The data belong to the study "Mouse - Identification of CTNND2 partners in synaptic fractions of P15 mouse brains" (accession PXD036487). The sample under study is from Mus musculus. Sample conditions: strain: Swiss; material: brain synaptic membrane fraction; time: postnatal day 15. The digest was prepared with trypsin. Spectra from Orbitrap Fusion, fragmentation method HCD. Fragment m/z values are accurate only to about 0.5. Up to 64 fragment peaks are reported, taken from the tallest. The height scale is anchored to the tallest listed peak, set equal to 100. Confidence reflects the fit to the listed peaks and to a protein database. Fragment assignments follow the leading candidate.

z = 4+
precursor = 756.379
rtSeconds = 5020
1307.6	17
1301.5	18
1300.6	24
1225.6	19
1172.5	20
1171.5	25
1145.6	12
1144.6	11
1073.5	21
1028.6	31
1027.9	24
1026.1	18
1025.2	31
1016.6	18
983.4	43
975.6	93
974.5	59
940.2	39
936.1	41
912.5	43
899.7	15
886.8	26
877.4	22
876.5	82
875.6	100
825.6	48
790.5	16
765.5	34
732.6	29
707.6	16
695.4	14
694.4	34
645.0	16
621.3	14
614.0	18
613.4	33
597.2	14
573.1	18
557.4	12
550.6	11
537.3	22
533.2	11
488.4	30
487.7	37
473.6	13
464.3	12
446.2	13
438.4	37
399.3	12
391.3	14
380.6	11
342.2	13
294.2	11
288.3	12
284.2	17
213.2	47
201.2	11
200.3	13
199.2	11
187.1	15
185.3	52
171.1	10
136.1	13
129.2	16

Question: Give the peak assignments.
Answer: {"294.2": "y2", "464.3": "y4", "707.6": "y6", "1307.6": "y11", "732.6": "y13(2+)", "825.6": "y15(2+)", "940.2": "y17(2+)", "975.6": "y18(2+)", "1025.2": "y19(2+)", "342.2": "b3", "597.2": "b6", "438.4": "b8(2+)", "974.5": "b9", "487.7": "b9(2+)", "1073.5": "b10", "537.3": "b10(2+)", "1144.6": "b11", "573.1": "b11(2+)", "446.2": "y4-H2O", "136.1": "imm(Y)"}

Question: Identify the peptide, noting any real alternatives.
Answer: NRAPTGYDVVAQTADGVDADLWKDGLFK - 99%

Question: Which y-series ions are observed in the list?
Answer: y2, y4, y6, y11, y13, y15, y17, y18 and y19.

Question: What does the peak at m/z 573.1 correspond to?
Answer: That's b11(2+) at m/z 573.1, in other words the first 11 residues (NRAPTGYDVVA), charge 2+.